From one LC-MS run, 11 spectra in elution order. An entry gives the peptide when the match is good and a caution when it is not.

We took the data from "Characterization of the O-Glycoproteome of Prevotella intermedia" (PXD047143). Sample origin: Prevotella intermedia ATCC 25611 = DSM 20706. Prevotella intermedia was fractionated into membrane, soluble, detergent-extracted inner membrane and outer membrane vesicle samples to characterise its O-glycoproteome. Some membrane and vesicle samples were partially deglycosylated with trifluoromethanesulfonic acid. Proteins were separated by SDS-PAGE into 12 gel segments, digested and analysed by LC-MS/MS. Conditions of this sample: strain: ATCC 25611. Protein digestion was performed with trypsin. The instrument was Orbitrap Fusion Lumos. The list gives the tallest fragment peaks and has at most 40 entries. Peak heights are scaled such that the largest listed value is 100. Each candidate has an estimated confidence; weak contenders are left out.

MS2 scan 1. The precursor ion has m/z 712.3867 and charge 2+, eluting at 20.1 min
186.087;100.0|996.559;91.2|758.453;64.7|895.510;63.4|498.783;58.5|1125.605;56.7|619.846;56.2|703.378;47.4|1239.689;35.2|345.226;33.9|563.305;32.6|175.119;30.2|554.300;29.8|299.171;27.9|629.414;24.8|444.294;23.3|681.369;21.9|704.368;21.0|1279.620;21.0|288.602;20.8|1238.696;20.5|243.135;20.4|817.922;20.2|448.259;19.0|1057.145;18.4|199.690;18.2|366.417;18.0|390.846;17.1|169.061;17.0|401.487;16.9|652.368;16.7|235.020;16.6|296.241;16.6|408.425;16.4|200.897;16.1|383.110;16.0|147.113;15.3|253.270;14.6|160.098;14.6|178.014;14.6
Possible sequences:
  GQLETHEK[Carbamidomethyl]VAVR [75%]
Explained peaks: b(2)-NH3 (169.061), y(1) (175.119), b(2) (186.087), internal LE (243.135), b(3) (299.171), y(3) (345.226), y(4) (444.294), y(7)^2+ (448.259), y(8)^2+ (498.783), y(9)-H2O^2+ (554.300), y(9)^2+ (563.305), y(10)^2+ (619.846), y(5) (629.414), parent-H2O^2+ (703.378), y(6) (758.453), y(7) (895.510), y(8) (996.559), y(9) (1125.605), y(10) (1238.696)

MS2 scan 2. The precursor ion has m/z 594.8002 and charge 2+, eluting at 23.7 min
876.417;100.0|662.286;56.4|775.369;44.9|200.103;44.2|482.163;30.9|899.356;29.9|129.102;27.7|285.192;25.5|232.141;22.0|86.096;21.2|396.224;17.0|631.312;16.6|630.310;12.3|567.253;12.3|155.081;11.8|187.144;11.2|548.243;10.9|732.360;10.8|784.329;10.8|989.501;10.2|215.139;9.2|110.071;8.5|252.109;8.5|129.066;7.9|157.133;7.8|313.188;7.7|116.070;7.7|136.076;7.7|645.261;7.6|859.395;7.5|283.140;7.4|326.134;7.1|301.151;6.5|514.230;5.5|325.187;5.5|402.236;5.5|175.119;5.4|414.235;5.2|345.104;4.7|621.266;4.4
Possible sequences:
  AGAITINSNN[Deamidated]GR [95%]
Explained peaks: immonium L/I (86.096), b(2) (129.066), y(1) (175.119), internal IT-CO (187.144), b(3) (200.103), internal IT (215.139), y(2) (232.141), a(4) (285.192), b(4) (313.188), b(5)-H2O (396.224), b(5) (414.235), y(5) (548.243), y(6)-NH3 (645.261), y(6) (662.286), y(7) (775.369), y(8)-NH3 (859.395), y(8) (876.417), y(9) (989.501)

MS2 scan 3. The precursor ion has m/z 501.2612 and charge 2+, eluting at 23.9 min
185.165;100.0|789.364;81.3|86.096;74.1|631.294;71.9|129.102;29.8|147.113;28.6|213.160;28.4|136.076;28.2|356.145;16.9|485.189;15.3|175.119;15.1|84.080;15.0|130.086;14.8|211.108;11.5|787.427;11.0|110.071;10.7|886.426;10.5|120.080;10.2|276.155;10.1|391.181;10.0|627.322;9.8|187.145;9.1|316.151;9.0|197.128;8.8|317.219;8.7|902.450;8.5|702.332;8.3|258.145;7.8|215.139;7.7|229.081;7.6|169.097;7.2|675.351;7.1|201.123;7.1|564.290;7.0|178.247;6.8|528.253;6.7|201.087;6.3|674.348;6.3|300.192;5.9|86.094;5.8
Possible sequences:
  VLSAPE[Methyl]DEK [85%]
Explained peaks: immonium K-NH3 (84.080), immonium L/I (86.096), y(1)-H2O (129.102), y(1)-NH3 (130.086), y(1) (147.113), internal AP (169.097), a(2) (185.165), internal LS (201.123), b(2) (213.160), y(2)-H2O (258.145), y(2) (276.155), b(3) (300.192), y(5)^2+ (316.151), internal PE[Methyl]D (356.145), y(3) (391.181), internal PE[Methyl]DE (485.189), y(5) (631.294), y(6) (702.332), y(7) (789.364), y(8) (902.450)

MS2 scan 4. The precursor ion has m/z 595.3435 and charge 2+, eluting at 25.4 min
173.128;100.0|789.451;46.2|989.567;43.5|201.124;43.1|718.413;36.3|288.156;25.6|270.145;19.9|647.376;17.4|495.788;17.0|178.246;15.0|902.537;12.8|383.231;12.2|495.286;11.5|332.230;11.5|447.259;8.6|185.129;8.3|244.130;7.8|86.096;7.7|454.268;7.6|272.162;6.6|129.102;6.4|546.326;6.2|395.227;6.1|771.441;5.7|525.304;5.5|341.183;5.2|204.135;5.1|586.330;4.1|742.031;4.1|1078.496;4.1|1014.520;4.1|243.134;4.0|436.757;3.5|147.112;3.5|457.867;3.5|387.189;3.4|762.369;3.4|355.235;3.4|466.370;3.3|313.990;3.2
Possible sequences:
  SISLAATVDKGK [99%]
Explained peaks: immonium L/I (86.096), y(1)-H2O (129.102), y(1) (147.112), a(2) (173.128), internal LA (185.129), b(2) (201.124), y(2) (204.135), internal DK (244.130), b(3)-H2O (270.145), internal SLA (272.162), b(3) (288.156), y(3) (332.230), b(4)-H2O (383.231), internal ATVD (387.189), y(8)^2+ (395.227), y(4) (447.259), b(5)-H2O (454.268), y(10)^2+ (495.286), b(6)-H2O (525.304), y(5) (546.326), y(6) (647.376), y(7) (718.413), y(8)-H2O (771.441), y(8) (789.451), y(9) (902.537), y(10) (989.567)

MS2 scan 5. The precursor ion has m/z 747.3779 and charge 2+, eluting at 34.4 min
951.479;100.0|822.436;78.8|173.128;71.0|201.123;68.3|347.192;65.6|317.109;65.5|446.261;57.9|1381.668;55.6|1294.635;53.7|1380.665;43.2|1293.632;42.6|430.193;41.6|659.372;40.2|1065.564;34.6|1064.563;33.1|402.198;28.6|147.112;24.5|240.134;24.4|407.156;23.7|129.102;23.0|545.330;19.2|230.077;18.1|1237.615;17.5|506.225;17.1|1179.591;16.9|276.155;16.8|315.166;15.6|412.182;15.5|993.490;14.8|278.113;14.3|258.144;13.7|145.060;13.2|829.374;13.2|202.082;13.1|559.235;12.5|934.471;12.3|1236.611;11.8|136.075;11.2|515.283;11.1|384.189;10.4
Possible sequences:
  ISGGDIEYNVVAEK [99%]
Explained peaks: y(1)-H2O (129.102), immonium Y (136.075), internal SG (145.060), y(1) (147.112), a(2) (173.128), b(2) (201.123), internal SGG (202.082), internal GGD (230.077), b(3)-H2O (240.134), b(3) (258.144), y(2) (276.155), internal YN (278.113), b(4) (315.166), internal SGGD (317.109), y(3) (347.192), a(5) (402.198), internal EYN (407.156), b(5)-H2O (412.182), b(5) (430.193), y(4) (446.261), internal EYNV (506.225), y(5) (545.330), y(6) (659.372), y(7) (822.436), y(8) (951.479), y(9) (1064.563), y(9) isotope (1065.564), y(10) (1179.591), y(11) (1236.611), y(11) isotope (1237.615), y(12) (1293.632), y(12) isotope (1294.635), y(13) (1380.665), y(13) isotope (1381.668)

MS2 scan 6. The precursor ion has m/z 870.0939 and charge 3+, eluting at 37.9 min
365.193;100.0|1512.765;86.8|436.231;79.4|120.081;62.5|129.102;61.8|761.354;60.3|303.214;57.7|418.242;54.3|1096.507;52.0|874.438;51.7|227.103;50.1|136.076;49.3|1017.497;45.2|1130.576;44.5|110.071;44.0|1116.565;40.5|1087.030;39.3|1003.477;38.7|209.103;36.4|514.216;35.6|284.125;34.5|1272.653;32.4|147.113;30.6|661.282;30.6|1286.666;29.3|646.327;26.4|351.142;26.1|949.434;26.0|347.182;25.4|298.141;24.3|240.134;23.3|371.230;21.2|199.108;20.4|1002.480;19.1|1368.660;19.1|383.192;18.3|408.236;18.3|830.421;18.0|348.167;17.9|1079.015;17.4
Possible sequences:
  LNHAPEATDFPEGIIELNNN[Deamidated]DRK [50%]
  LNHAPEATDFPEGIIELN[Deamidated]NNDRK [45%]
The doubt is over which residue is modified.
Explained peaks for the leading candidate: immonium H (110.071), immonium F (120.081), y(1)-H2O (129.102), y(1) (147.113), internal PE-CO (199.108), internal HA (209.103), internal PE (227.103), internal PEG (284.125), internal APE (298.141), y(2) (303.214), b(3)-H2O (347.182), b(3)-NH3 (348.167), b(3) (365.193), a(4) (408.236), y(3) (418.242), b(4) (436.231), internal PEATD (514.216), internal PEATDF (661.282), y(6) (761.354), y(14)^2+ (830.421), y(7) (874.438), b(9) (949.434), y(8) (1003.477), y(19)^2+ (1087.030), b(10) (1096.507), y(9) (1116.565), y(11) (1286.666), y(13) (1512.765)

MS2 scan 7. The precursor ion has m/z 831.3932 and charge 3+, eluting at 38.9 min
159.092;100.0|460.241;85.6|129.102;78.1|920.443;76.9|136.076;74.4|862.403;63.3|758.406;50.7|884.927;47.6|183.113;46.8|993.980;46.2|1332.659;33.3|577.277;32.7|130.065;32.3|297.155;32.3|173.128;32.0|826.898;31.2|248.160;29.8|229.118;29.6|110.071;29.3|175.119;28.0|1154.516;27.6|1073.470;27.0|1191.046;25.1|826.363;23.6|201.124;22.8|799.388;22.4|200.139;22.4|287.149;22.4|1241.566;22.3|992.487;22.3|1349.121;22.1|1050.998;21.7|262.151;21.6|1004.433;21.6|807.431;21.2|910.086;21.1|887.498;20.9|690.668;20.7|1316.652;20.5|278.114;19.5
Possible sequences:
  IDYNFAGNAH[Carbamidomethyl]QQTIAVDELC[Carbamidomethyl]R [70%]
Explained peaks: immonium H (110.071), immonium Y (136.076), y(1) (175.119), a(2) (201.124), b(2) (229.118), y(4) (577.277), y(13)^2+ (799.388), y(7) (862.403), y(15)^2+ (884.927), y(16)^2+ (920.443), y(17)^2+ (993.980), y(18)^2+ (1050.998), y(11) (1332.659)

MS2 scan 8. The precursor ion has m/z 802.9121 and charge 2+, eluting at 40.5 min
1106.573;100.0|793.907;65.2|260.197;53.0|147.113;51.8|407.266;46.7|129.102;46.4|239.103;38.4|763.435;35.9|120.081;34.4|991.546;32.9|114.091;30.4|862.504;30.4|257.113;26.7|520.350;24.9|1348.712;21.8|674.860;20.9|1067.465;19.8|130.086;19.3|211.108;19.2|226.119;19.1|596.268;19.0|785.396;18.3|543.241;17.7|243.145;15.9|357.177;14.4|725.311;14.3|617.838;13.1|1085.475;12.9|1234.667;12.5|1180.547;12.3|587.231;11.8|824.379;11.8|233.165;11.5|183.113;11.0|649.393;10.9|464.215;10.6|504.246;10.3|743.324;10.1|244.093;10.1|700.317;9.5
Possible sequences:
  [Acetyl]-VDNKDEVNELFIK [90%]
Explained peaks: a(1) (114.091), immonium F (120.081), y(1)-H2O (129.102), y(1)-NH3 (130.086), y(1) (147.113), b(2)-H2O (239.103), internal NK (243.145), internal NE (244.093), b(2) (257.113), y(2) (260.197), internal NEL (357.177), y(3) (407.266), internal NELF (504.246), y(4) (520.350), b(9)^2+ (543.241), b(5)-H2O (596.268), y(10)^2+ (617.838), y(5) (649.393), y(11)^2+ (674.860), b(6)-H2O (725.311), b(6) (743.324), y(6) (763.435), parent-H2O^2+ (793.907), b(7)-H2O (824.379), y(7) (862.504), y(8) (991.546), b(9)-H2O (1067.465), b(9) (1085.475), y(9) (1106.573), b(10)-H2O (1180.547), y(10) (1234.667), y(11) (1348.712)

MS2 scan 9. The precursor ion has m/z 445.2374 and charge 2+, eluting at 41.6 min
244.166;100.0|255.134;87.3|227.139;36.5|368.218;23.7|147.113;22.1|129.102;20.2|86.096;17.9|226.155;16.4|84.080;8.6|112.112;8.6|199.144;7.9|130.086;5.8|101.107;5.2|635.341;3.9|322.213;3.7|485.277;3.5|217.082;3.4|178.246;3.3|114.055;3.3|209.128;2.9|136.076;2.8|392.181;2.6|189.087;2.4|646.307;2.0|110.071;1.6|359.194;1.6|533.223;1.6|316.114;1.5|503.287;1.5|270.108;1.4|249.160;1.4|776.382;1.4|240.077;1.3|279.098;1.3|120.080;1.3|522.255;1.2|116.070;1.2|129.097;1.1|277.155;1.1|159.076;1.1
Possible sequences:
  [Delta:H(2)C(2)]-IDLYDPK [80%]
Explained peaks: immonium K-NH3 (84.080), immonium L/I (86.096), immonium K (101.107), a(1) (112.112), y(1)-H2O (129.102), y(1)-NH3 (130.086), immonium Y (136.076), y(1) (147.113), y(2)-H2O (226.155), a(2) (227.139), y(2) (244.166), internal LY-CO (249.160), b(2) (255.134), internal LY (277.155), internal YD (279.098), y(3) (359.194), b(3) (368.218), internal DLY (392.181), y(4) (522.255), y(5) (635.341), b(5) (646.307)

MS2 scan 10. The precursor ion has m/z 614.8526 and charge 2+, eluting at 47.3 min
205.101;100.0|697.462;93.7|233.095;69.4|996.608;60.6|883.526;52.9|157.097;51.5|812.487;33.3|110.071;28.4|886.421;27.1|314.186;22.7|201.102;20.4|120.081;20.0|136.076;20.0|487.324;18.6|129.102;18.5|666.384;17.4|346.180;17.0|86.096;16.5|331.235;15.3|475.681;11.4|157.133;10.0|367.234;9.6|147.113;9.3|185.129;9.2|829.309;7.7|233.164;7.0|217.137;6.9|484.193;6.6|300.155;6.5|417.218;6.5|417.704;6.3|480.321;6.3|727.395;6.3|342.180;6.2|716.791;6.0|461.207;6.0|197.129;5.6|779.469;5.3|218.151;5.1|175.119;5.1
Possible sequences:
  TMLADPLGVLAK [99%]
Explained peaks: immonium L/I (86.096), y(1)-H2O (129.102), y(1) (147.113), internal GV (157.097), internal LA-CO (157.133), internal LA (185.129), a(2) (205.101), y(2) (218.151), b(2) (233.095), internal LAD (300.155), y(3) (331.235), b(3) (346.180), internal PLGV (367.234), b(4) (417.218), internal PLGVL (480.321), y(5) (487.324), y(7) (697.462), y(8) (812.487), y(9) (883.526), y(10) (996.608)

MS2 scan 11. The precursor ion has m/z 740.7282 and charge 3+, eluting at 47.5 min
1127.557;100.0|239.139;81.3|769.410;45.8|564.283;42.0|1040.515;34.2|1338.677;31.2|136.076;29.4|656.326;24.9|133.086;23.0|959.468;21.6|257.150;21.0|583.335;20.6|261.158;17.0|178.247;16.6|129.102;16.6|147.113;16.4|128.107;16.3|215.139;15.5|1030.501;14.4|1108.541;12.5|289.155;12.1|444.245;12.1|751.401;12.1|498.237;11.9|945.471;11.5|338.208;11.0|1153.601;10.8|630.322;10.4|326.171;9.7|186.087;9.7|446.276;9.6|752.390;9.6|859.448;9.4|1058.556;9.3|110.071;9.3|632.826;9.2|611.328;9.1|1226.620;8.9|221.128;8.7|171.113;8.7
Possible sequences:
  [Acetyl]-KTATPDIIGQLDDNIHWIK [90%]
Explained peaks: immonium H (110.071), y(1)-H2O (129.102), y(1) (147.113), b(1) (171.113), b(3)-NH3 (326.171), b(4) (444.245), y(3) (446.276), y(4) (583.335), b(6) (656.326), b(7)-H2O (751.401), b(7) (769.410), y(8) (1040.515), y(9) (1153.601), y(11) (1338.677)